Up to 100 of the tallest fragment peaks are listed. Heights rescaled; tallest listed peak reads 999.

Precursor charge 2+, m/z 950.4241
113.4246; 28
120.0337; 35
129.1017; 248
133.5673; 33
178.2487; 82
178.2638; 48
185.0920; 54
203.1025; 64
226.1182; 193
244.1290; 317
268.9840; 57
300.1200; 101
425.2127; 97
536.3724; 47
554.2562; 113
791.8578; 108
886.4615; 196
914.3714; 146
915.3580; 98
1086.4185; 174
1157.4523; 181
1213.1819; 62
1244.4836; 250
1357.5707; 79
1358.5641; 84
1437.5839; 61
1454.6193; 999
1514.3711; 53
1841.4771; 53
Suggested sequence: TTDKPLSAGDMNDEYSR (confidence 99%)
Modifications: none
Elemental formula: C77H122N22O32S
Monoisotopic mass: 1898.8316 Da
Cleavages seen: 10 of 16
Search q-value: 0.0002
Order taken from the database: G9-D10, M11-D13, Y15-R17
Peak annotations:
185.0920 b2-H2O
203.1025 b2
244.1290 int. DK
300.1200 b3-H2O
425.2127 y3
554.2562 y4
791.8578 y14^2
914.3714 y7
1086.4185 y9
1157.4523 y10
1244.4836 y11
1357.5707 y12
1358.5641 y12+i
1437.5839 y13-NH3
1454.6193 y13

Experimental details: Sample conditions: organism: Saccharomyces cerevisiae. The sample was digested using trypsin. Peptides were fragmented with HCD.